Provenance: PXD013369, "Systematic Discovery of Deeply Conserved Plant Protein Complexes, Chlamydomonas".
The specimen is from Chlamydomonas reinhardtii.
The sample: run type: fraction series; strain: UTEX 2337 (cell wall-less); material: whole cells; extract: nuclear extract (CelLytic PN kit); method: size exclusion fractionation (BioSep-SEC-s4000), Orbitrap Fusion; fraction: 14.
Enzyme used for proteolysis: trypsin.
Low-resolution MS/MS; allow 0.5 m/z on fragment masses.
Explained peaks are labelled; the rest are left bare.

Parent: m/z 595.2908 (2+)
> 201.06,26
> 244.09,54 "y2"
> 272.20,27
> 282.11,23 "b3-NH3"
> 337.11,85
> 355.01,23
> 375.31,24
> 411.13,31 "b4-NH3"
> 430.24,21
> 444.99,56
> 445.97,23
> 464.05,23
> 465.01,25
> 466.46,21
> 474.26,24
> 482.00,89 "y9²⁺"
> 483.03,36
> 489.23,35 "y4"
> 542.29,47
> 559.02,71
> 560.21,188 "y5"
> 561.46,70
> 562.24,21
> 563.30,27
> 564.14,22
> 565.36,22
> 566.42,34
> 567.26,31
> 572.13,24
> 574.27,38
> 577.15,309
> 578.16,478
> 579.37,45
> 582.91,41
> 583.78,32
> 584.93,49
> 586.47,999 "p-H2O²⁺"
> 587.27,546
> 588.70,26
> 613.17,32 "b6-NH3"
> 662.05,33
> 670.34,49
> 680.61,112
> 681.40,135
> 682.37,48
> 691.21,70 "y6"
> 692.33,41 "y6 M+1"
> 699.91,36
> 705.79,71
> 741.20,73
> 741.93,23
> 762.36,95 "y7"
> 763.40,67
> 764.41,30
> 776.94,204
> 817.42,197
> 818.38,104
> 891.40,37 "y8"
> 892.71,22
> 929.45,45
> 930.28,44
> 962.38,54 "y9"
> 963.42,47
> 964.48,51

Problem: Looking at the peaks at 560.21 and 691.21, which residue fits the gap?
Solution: Measured gap 131.00 versus residue mass 131.04: a match to methionine (M).

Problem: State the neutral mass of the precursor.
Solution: From (m/z − 1.00728) × 2 we get 1188.567 Da.

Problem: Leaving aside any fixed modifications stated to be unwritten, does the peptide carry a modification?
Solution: Negative.

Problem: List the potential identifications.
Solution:
  QVAEAMANMPK (0.99)

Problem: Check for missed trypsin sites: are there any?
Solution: There are none.

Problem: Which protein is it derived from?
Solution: Uncharacterized protein (CHLREDRAFT_94580, A0ABF7PHH5), residues 82 to 92.

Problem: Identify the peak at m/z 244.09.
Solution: The m/z 244.09 peak is y2, meaning the last 2 residues (PK), charge 1+.

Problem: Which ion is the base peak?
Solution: m/z 586.47: p-H2O²⁺, the whole peptide after loss of water.